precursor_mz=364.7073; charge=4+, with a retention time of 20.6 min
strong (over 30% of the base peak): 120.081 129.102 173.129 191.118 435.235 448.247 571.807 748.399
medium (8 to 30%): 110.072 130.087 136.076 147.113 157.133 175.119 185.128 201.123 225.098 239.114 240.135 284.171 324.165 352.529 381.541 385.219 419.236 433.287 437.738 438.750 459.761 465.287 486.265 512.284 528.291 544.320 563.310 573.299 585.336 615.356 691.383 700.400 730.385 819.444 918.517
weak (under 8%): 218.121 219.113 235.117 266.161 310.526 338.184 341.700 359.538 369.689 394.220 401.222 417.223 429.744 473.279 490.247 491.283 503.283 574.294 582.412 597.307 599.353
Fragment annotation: y1 +R = 175.119, y2 +Y = 338.184, y3 +P = 435.235, y3++ = 218.121, y5 +QK = 691.383, y6 +Q = 819.444, y7 +V = 918.517, y7++ = 459.761, y8++ +H = 528.291, y8+++ = 352.529, y9++ +S = 571.807, y9+++ = 381.541, y10+++ +I = 419.236, y11+++ +S = 448.247, b2 +LS = 201.123, y3-H2O = 417.223, b7-NH3 = 748.399, a2 = 173.129, SH internal = 225.098, SHV internal = 324.165, QQK internal = 385.219, H immonium = 110.072, Y immonium = 136.076
Peptide call: LSISHVQQKPYR
Confidence in the match: 0.99
PTMs: none; Monoisotopic mass: 1454.7994 Da; Cleavages seen: 10 of 11

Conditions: Recorded for this sample: run type: standard. Fragmentation was done with HCD. The peptides are synthetic standards.